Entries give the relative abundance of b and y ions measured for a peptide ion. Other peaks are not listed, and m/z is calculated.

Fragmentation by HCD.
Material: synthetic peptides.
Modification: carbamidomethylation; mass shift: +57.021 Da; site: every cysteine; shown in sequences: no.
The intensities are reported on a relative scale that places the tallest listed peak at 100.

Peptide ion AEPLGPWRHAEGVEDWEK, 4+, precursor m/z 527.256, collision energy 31
(147.113 22) [y1]
(201.087 46) [b2]
(276.155 7) [y2]
(348.851 4) [b9+++]
(462.235 18) [y3]
(522.772 15) [b9++]
(546.927 4) [y13+++]
(565.934 13) [y14+++]
(577.262 13) [y4]
(603.629 11) [y15+++]
(635.980 100) [y16+++]
(706.304 19) [y5]
(819.887 11) [y13++]
(848.397 91) [y14++]
(862.394 11) [y7]
(904.939 31) [y15++]
(991.437 6) [y8]

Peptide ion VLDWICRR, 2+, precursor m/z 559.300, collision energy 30
(175.119 37) [y1]
(213.160 10) [b2]
(302.671 1) [y4++]
(328.187 7) [b3]
(331.220 1) [y2]
(395.711 100) [y5++]
(453.224 11) [y6++]
(491.251 3) [y3]
(509.766 11) [y7++]
(790.414 1) [y5]
(905.441 2) [y6]
(943.482 5) [b7]

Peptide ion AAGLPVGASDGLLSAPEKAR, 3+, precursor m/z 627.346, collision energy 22
(143.081 2) [b2]
(175.119 1) [y1]
(200.103 9) [b3]
(300.677 1) [y5++]
(313.187 17) [b4]
(336.195 1) [y6++]
(410.240 1) [b5]
(436.253 1) [y8++]
(509.308 1) [b6]
(521.306 1) [y10++]
(566.330 1) [b7]
(578.820 1) [y11++]
(600.346 1) [y5]
(622.336 1) [y12++]
(637.367 1) [b8]
(657.854 1) [y13++]
(671.383 1) [y6]
(686.365 5) [y14++]
(735.899 2) [y15++]
(758.416 1) [y7]
(784.426 100) [y16++]
(840.968 1) [y17++]
(869.478 6) [y18++]
(871.500 1) [y8]
(904.997 1) [y19++]
(1041.605 1) [y10]
(1156.632 1) [y11]
(1243.664 1) [y12]

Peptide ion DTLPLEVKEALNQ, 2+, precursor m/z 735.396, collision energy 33
(147.076 100) [y1]
(217.082 62) [b2]
(261.119 47) [y2]
(330.166 6) [b3]
(374.203 6) [y3]
(427.219 8) [b4]
(445.241 4) [y4]
(522.290 3) [y9++]
(540.303 5) [b5]
(570.817 54) [y10++]
(574.283 2) [y5]
(627.359 7) [y11++]
(669.345 6) [b6]
(702.378 24) [y6]
(768.414 13) [b7]
(801.446 25) [y7]
(930.489 29) [y8]
(1025.551 4) [b9]
(1043.573 14) [y9]
(1096.589 8) [b10]
(1140.626 49) [y10]
(1209.672 4) [b11]
(1323.715 4) [b12]

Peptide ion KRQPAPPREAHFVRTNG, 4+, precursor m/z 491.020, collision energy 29
(255.661 3) [b4++]
(291.180 44) [b5++]
(339.706 10) [b6++]
(347.188 10) [y6++]
(413.262 5) [b3]
(415.717 2) [y7++]
(423.571 32) [b11+++]
(447.231 11) [y4]
(451.236 15) [y8++]
(460.909 10) [y12+++]
(472.593 10) [b12+++]
(516.939 5) [y14+++]
(530.804 16) [b9++]
(546.299 27) [y5]
(566.323 16) [b10++]
(611.659 3) [y16+++]
(629.347 5) [b16+++]
(634.852 47) [b11++]
(642.334 21) [y11++]
(690.860 100) [y12++]
(693.368 30) [y6]

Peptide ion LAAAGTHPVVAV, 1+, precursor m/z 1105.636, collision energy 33
(185.128 3) [b2]
(189.123 2) [y2]
(256.166 7) [b3]
(288.192 6) [y3]
(327.203 5) [b4]
(384.224 4) [b5]
(387.260 1) [y4]
(484.313 25) [y5]
(485.272 12) [b6]
(621.372 16) [y6]
(622.331 100) [b7]
(719.383 19) [b8]
(722.420 2) [y7]
(779.441 5) [y8]
(818.452 45) [b9]
(850.478 6) [y9]
(917.520 41) [b10]
(921.515 4) [y10]
(988.557 24) [b11]
(992.552 1) [y11]